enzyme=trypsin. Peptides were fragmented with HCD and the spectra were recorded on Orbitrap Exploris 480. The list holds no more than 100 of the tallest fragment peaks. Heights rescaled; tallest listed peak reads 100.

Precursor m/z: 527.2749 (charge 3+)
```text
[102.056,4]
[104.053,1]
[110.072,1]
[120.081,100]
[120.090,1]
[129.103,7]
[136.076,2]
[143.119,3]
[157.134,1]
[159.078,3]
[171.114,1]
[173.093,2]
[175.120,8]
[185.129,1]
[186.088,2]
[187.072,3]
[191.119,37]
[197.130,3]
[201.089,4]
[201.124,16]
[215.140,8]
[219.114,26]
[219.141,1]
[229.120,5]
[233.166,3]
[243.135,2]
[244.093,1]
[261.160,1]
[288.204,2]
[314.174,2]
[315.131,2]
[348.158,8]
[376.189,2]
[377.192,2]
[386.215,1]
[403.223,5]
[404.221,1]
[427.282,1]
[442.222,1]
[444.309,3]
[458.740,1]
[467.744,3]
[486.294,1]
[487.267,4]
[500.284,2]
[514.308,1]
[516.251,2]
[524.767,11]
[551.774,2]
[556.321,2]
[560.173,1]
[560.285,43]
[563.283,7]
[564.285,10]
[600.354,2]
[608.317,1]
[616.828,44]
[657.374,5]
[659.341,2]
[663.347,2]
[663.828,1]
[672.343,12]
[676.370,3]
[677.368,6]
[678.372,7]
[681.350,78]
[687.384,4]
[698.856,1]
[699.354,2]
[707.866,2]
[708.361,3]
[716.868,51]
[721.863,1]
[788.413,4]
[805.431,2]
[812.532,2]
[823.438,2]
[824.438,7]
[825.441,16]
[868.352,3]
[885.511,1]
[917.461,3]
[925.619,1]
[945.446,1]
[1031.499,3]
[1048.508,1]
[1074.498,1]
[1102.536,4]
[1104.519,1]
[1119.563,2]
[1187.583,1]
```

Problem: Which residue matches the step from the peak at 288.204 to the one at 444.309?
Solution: The observed gap, 156.105, agrees with the residue mass of arginine (R), 156.101.

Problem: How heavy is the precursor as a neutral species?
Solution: Result 1578.803 Da; calc: (m/z − 1.00728) × 3.

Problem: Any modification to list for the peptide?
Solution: Nope.

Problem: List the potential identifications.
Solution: FAEIANEMTERIR
Certainty: 0.90
Not ruled out: none found

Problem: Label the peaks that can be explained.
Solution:
imm(F) 120.08
y(11)^2 681.35
y(12)^2 716.87
y(10)^2 616.83
y(9)^2 560.29
a(2) 191.12
b(2) 219.11
y(11)-18^2 672.34
y(8)^2 524.77
b(3) 348.16
y(1) 175.12
int. EI-28 215.14
y(6)^2 403.22
y(5)-17 657.37
y(6)-17 788.41
y(9)-17 1102.54
imm(E) 102.06
int. AE 201.09
y(3) 444.31
y(8)-17 1031.50
y(7)^2 467.74
y(12)-17^2 708.36
y(7)-17 917.46
int. EI 243.14
int. TERI 500.28
int. AN 186.09
int. AE-28 173.09
y(9)-17^2 551.77
y(2) 288.20
y(8)-17^2 516.25
int. AEI 314.17
y(9) 1119.56
y(4)-17 556.32
y(12)-18^2 707.87
int. ANE 315.13
y(10)-17^2 608.32
int. NE 244.09
y(7)-18^2 458.74
int. IA-28 157.13
int. IA 185.13
imm(M) 104.05
y(3)-17 427.28

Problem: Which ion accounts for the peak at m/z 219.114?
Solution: The peak at m/z 219.114 is b(2): the first 2 residues (FA), charge 1+.

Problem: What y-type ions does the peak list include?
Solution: y1, y2, y3, y6, y7, y8, y9, y10, y11 and y12.

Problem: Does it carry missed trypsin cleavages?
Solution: Count: 1. Location: after R11.

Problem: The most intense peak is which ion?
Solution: m/z 120.081 represents imm(F), namely the immonium ion of phenylalanine.